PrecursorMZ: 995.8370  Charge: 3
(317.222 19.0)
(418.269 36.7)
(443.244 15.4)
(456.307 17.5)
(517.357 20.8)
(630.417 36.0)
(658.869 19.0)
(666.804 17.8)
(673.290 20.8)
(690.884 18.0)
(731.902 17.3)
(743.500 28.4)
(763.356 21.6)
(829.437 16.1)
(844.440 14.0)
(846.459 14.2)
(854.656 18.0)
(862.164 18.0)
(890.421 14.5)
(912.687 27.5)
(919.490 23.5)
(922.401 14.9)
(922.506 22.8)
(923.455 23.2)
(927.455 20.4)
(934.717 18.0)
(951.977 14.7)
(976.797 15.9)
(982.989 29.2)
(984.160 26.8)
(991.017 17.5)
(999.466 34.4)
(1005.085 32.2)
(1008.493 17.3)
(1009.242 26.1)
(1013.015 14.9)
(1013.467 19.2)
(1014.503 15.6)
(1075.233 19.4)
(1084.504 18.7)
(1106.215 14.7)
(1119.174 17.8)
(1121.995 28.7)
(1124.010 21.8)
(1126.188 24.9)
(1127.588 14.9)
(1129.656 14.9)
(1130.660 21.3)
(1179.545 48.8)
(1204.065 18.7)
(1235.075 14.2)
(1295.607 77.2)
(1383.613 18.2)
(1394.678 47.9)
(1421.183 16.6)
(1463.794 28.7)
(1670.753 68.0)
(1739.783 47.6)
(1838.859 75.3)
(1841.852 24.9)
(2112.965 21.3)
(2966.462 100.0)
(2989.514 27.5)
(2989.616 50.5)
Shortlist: {"[Gln->pyro-Glu]-QFAAIHAEAPEFVEM[Oxidation]SVEQEILVTGIK": 0.90}
Modifications: cyclisation to pyroglutamate on the N-terminus and oxidation on M15; Molecular formula: C135H209N31O43S; Error: +1.7 ppm; Cleavages seen: 11 of 26; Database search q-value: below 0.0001; Measured neutral mass: 2984.489 Da; Stretches of unproven order: Q1-E11, S16-V17, E18-E20, G25-K27
Ion assignments:
mz,ion
317.222,y3
418.269,y4
630.417,y6
743.500,y7
1129.656,y10
731.902,y13++
919.490,y16++
1295.607,b12
1394.678,b13
1670.753,b15
1121.995,b20++
1235.075,b22++
1739.783,b16-H2O
1838.859,b17-H2O

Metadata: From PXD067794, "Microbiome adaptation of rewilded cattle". Sample species: Bos taurus. Recorded for this sample: material: feces; setting: rewilded free-ranging herd, forest and coastal foraging; extract: microbial cell protein, in-gel tryptic digest. The digesting enzyme was trypsin. Spectra were acquired on timsTOF Pro.